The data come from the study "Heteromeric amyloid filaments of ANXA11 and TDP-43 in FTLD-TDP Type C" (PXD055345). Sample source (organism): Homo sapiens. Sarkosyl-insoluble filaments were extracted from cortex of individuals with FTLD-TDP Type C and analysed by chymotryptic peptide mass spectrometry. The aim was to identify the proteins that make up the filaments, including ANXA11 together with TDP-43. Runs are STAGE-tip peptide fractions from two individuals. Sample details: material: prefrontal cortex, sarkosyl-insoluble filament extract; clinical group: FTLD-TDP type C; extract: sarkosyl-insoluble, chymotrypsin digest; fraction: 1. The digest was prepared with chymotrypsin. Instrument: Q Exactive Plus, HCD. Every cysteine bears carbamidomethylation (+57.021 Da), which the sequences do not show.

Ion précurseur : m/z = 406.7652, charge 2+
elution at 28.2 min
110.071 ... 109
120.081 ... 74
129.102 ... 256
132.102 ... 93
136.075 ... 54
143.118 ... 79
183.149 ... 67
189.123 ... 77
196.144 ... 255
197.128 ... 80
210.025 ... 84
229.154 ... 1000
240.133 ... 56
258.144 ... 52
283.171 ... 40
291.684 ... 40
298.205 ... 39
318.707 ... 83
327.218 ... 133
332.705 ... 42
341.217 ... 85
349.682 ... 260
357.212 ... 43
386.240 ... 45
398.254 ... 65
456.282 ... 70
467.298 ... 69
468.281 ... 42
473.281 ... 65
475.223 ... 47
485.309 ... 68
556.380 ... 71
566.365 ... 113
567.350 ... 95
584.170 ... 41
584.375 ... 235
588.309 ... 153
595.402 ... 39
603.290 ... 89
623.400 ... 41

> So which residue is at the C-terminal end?
Residue: leucine or isoleucine (L/I).

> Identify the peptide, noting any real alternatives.
KEKVVPL
Estimated confidence: firm, 98%

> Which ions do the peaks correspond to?
229.154 (y2), 584.375 (b5), 566.365 (b5-18), 567.350 (b5-17), 132.102 (y1), 341.217 (b6^2), 197.128 (internal VP), 556.380 (a5), 456.282 (internal EKVV), 467.298 (b4-18), 485.309 (b4), 398.254 (p-17^2), 240.133 (b2-18), 258.144 (b2), 386.240 (b3), 357.212 (internal EKV), 468.281 (b4-17), 332.705 (b6-17^2)

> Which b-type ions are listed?
b2, b3, b4, b5 and b6.

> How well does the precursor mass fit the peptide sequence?
With a calculated m/z of 406.7656, the error comes to -1.1 ppm.